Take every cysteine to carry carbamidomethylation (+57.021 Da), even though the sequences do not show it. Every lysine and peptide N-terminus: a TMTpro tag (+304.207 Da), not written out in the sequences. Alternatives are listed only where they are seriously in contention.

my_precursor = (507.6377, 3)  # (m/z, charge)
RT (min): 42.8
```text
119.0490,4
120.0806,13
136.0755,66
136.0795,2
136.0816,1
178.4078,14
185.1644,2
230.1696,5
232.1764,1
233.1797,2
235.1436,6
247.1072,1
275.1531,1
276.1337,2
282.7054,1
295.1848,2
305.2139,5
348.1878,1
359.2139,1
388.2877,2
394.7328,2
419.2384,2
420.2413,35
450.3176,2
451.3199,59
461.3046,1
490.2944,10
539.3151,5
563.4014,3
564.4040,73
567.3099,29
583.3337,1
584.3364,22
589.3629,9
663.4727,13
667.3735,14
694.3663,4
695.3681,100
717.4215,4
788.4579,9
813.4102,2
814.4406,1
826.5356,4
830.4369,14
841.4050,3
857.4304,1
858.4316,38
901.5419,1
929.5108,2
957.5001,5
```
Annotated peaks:
| m/z | ion |
|---|---|
| 451.3199 | y1 |
| 564.4040 | y2 |
| 282.7054 | y2++ |
| 663.4727 | y3 |
| 826.5356 | y4 |
| 420.2413 | b1 |
| 567.3099 | b2 |
| 695.3681 | b3 |
| 858.4316 | b4 |
| 957.5001 | b5 |
| 841.4050 | b4-NH3 |
| 539.3151 | a2 |
| 667.3735 | a3 |
| 830.4369 | a4 |
| 929.5108 | a5 |
| 276.1337 | FQ internal |
| 120.0806 | imm F |
| 136.0755 | imm Y |
| 305.2139 | intact tag |
Proposed peptides:
1. DFQYVLK [secure, 99%]
Modifications: only the fixed ones | Intensity explained: 80% | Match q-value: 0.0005 | Protein: Noelin-3 (OLFM3, Q96PB7) | Location: 110-116 | Neutral mass: 1519.891 Da

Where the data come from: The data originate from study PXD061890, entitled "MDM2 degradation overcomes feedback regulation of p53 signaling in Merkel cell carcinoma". In terms of species, the sample is from Homo sapiens. Protease: trypsin. The instrument was Orbitrap Fusion Lumos, and the fragmentation method was HCD.